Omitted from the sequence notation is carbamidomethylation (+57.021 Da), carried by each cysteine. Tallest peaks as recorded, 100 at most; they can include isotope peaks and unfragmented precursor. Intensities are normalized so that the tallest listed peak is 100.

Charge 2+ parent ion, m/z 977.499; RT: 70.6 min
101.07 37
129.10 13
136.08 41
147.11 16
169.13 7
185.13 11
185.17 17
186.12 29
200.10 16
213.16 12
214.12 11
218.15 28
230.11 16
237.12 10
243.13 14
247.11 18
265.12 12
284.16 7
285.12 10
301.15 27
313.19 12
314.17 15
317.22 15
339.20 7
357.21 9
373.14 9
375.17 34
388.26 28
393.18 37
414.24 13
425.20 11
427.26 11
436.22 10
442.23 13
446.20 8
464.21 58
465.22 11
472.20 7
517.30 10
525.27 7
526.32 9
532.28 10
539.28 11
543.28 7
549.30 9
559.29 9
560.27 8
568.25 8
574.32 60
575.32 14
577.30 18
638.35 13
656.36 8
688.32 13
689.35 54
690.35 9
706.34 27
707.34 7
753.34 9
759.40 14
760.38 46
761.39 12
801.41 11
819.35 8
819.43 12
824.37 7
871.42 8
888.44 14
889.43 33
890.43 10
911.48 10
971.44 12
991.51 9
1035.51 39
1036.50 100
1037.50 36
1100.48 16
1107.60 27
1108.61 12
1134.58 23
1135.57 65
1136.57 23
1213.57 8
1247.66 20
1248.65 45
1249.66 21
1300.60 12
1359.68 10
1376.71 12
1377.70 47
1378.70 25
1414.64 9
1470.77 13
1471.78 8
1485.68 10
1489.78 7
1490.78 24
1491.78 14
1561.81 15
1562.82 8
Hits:
1. YTQALELVFEAN[+0.9840]GEAVAK, near certain
Mods: deamidation on N12; Elemental formula: C88H136N20O30; Matched intensity: 74%; Bond coverage: 16 of 17; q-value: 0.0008; Residues the ladder does not order: Y1-T2
Assigned peaks: 147.11 -> y(1), 218.15 -> y(2), 317.22 -> y(3), 388.26 -> y(4), 517.30 -> y(5), 574.32 -> y(6), 689.35 -> y(7), 760.38 -> y(8), 889.43 -> y(9), 1036.50 -> y(10), 1135.57 -> y(11), 1248.65 -> y(12), 1377.70 -> y(13), 1490.78 -> y(14), 1561.81 -> y(15), 265.12 -> b(2), 393.18 -> b(3), 464.21 -> b(4), 577.30 -> b(5), 706.34 -> b(6), 819.43 -> b(7), 129.10 -> y(1)-H2O, 871.42 -> y(9)-H2O, 1359.68 -> y(13)-H2O, 247.11 -> b(2)-H2O, 375.17 -> b(3)-H2O, 446.20 -> b(4)-H2O, 559.29 -> b(5)-H2O, 560.27 -> b(5)-NH3, 801.41 -> b(7)-H2O, 237.12 -> a(2), 436.22 -> a(4), 549.30 -> a(5), 185.13 -> int(AL), 185.17 -> int(LV-CO), 200.10 -> int(QA), 213.16 -> int(LV), 230.11 -> int(TQ), 243.13 -> int(LE), 301.15 -> int(TQA), 313.19 -> int(QAL), 314.17 -> int(ALE), 373.14 -> int(EAN[+0.9840]G), 414.24 -> int(TQAL), 427.26 -> int(ALEL), 442.23 -> int(QALE), 101.07 -> imm Q, 136.08 -> imm Y, 465.22 -> b(4) iso1, 575.32 -> y(6) iso1, 690.35 -> y(7) iso1, 707.34 -> b(6) iso1, 761.39 -> y(8) iso1, 890.43 -> y(9) iso1, 1037.50 -> y(10) iso1, 1136.57 -> y(11) iso1, 1249.66 -> y(12) iso1, 1378.70 -> y(13) iso1, 1491.78 -> y(14) iso1, 1562.82 -> y(15) iso1

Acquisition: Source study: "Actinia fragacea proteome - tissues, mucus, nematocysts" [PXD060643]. Biological source: Actinia fragacea. Experimental condition: extract: SDT buffer protein extract, trypsin digest. Proteins were subjected to digestion with trypsin. Mass spectrometer: Q Exactive HF. Fragmentation method: HCD.